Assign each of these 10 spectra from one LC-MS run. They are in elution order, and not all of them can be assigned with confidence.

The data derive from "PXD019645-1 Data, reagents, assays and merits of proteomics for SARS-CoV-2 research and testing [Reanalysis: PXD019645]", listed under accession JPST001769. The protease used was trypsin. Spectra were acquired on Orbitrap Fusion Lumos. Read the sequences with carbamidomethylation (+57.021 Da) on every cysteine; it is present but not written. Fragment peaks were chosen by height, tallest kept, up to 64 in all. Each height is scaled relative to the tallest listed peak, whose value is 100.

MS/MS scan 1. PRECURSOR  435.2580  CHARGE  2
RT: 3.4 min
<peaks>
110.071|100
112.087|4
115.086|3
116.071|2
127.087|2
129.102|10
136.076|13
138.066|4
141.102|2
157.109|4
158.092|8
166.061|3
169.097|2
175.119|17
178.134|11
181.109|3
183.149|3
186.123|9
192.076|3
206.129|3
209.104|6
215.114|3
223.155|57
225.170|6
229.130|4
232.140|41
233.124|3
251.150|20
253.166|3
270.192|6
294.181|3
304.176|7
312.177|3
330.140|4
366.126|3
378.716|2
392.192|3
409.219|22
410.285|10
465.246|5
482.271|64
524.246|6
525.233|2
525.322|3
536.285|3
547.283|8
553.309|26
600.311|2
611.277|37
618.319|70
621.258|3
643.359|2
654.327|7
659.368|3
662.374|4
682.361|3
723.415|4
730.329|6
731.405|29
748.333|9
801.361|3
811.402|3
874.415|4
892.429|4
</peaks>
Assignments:
immonium R-NH3	112.087
y1-H2O	157.109
y1-NH3	158.092
y1	175.119
y2-NH3	215.114
y2	232.140
b4-NH3²⁺	233.124
b2-NH3	253.166
b2	270.192
b4-NH3	465.246
b4	482.271
Sequence: RIPDRGR, 60%

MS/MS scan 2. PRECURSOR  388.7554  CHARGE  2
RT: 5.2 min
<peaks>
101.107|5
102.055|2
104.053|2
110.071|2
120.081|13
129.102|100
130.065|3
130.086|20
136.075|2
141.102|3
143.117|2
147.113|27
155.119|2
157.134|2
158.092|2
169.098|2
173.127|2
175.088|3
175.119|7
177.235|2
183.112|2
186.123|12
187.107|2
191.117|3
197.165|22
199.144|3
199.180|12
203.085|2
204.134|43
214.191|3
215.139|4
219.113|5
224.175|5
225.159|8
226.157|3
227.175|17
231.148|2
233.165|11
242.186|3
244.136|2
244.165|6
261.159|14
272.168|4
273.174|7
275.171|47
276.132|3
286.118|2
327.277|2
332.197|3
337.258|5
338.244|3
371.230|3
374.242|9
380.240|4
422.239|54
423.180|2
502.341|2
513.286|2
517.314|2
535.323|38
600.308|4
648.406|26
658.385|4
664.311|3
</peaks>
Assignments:
a1	101.107
immonium F	120.081
y1-H2O	129.102
y1-NH3	130.086
y1	147.113
a2	214.191
b2-H2O	224.175
b2-NH3	225.159
b5-H2O²⁺	233.165
b2	242.186
internal GAF	276.132
a3	327.277
b3-H2O	337.258
b3-NH3	338.244
parent-NH3²⁺	380.240
y4	422.239
y5	535.323
y6	648.406
Sequence: KIIGAFK, 70%

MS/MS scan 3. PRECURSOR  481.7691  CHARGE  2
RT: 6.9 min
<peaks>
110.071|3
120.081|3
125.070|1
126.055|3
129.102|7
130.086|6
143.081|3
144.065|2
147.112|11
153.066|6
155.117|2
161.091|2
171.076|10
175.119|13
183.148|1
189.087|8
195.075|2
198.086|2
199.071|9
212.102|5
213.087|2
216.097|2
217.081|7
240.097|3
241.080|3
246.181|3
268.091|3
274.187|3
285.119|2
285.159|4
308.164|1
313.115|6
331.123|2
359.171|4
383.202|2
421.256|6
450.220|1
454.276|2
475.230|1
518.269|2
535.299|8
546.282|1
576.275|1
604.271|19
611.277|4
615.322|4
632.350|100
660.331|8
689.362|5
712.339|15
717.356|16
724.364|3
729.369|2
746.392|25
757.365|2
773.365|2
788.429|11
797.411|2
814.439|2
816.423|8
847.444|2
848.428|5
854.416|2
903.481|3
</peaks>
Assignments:
immonium F	120.081
y1-H2O	129.102
y1-NH3	130.086
y1	147.112
a2	161.091
b2-H2O	171.076
b2	189.087
y2	246.181
b6	660.331
a7	689.362
b7	717.356
a8	788.429
b8	816.423
Sequence: STLFPNGVK, 55%

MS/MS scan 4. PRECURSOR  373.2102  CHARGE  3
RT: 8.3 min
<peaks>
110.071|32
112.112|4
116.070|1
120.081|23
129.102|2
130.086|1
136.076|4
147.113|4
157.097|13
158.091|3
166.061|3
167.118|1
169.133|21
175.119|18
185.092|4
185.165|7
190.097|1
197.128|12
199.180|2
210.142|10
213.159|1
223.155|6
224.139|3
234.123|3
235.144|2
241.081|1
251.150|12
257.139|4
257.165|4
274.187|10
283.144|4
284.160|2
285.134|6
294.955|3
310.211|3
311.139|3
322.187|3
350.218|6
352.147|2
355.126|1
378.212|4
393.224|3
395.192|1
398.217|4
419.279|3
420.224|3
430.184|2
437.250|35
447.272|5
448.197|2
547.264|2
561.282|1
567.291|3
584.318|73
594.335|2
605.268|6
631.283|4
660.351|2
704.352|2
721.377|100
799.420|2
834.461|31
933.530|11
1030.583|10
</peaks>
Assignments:
immonium H	110.071
immonium F	120.081
immonium Y	136.076
a2	157.097
y1-NH3	158.091
internal PV-CO	169.133
y1	175.119
b2	185.092
internal VL-CO	185.165
internal PV	197.128
internal VL	213.159
internal LH-CO	223.155
internal LH	251.150
internal HF-CO	257.139
y2	274.187
internal FY-CO	283.144
b3	284.160
internal HF	285.134
internal PVL	310.211
internal FY	311.139
internal VLH	350.218
internal LHF	398.217
y3-NH3	420.224
y3	437.250
internal PVLH	447.272
internal HFY	448.197
internal HFYV	547.264
internal LHFY	561.282
y4-NH3	567.291
y4	584.318
internal PVLHF	594.335
y5-NH3	704.352
y5	721.377
y6	834.461
y7	933.530
y8	1030.583
Sequence: SPVLHFYVR, 90%
Modifications: none; Elemental formula: C54H80N14O12; Theoretical neutral mass: 1116.6080 Da; Explained intensity: 86%; Bonds covered: 8 of 8; Order not shown by the fragments: none

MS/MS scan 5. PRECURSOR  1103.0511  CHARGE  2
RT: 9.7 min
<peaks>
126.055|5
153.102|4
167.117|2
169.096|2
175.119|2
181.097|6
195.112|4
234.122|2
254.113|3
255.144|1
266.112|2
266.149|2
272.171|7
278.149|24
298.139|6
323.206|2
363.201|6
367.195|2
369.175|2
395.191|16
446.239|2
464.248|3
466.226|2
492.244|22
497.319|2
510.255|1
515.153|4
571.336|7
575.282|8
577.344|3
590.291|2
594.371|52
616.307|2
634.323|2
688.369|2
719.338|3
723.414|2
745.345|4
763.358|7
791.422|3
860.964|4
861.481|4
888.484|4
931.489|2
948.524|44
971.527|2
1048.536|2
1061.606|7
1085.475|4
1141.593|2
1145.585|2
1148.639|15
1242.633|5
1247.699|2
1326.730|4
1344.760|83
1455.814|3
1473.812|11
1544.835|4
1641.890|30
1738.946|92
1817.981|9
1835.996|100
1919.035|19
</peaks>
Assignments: no assignments
Sequence: none found

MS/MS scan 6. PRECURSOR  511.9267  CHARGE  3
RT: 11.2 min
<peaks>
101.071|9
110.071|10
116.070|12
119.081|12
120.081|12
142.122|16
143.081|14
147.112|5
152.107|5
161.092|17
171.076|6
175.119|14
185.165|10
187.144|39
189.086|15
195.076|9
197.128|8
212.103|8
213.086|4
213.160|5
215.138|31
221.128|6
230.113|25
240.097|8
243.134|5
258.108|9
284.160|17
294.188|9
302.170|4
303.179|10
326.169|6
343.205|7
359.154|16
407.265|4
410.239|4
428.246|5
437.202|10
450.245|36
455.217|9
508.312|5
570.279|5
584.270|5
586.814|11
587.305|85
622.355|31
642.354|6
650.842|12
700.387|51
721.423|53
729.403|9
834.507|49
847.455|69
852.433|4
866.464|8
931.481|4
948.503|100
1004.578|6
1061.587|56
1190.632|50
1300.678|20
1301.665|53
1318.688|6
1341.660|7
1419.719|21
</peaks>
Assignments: no assignments
Sequence: unidentified
Several fragments fit a peptide of similar m/z: ITQELTFLHFQR (3+), giving y1 175.119, b2 215.138, y2 303.179, y3 450.245, y4 587.305, y5 700.387, y6 847.455, y7 948.503, y8 1061.587, y9 1190.632, y10 1318.688

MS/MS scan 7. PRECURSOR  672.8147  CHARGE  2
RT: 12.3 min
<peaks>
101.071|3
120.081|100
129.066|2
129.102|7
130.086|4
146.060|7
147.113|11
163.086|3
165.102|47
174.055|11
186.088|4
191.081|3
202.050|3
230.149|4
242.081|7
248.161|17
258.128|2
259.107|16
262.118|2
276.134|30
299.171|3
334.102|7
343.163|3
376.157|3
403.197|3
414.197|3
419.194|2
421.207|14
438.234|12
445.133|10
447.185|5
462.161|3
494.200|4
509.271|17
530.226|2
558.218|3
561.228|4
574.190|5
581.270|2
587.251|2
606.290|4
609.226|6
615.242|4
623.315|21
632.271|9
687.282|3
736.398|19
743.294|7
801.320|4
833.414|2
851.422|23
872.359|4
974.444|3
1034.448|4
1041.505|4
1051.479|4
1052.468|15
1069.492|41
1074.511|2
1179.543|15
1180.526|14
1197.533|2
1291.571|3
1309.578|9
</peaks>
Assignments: no assignments
Sequence: no peptide assigned

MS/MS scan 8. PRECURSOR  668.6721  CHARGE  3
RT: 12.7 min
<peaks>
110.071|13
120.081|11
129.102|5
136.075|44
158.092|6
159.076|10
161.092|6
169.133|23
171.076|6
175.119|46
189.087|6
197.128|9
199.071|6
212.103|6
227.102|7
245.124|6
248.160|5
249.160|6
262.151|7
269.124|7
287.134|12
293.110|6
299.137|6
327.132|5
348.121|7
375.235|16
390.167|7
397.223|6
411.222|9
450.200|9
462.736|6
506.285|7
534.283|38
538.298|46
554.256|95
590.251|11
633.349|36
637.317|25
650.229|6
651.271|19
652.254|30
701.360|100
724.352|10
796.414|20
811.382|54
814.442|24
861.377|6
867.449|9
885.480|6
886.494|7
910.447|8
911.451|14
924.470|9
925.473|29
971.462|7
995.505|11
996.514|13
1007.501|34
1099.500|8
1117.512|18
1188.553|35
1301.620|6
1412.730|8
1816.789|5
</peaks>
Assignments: no assignments
Sequence: none found

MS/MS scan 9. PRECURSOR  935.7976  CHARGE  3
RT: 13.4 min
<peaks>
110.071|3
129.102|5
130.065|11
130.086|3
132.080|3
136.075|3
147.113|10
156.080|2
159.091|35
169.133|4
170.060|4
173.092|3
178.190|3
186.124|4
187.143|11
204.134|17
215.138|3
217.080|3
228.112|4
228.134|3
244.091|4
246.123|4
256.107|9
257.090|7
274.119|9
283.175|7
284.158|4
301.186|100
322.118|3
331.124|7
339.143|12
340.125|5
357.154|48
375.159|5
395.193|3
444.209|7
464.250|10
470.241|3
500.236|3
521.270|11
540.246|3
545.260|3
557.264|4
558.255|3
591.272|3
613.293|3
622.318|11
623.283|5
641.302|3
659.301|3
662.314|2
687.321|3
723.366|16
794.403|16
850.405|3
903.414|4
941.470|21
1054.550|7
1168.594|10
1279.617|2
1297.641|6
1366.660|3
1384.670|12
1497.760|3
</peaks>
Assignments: no assignments
Sequence: no reliable match

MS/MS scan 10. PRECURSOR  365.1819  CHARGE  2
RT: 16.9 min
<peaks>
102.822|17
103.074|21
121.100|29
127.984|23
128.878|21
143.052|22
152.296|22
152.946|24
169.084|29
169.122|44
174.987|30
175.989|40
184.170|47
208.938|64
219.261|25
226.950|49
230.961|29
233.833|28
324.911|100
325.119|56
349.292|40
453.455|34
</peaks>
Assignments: no assignments
Sequence: unknown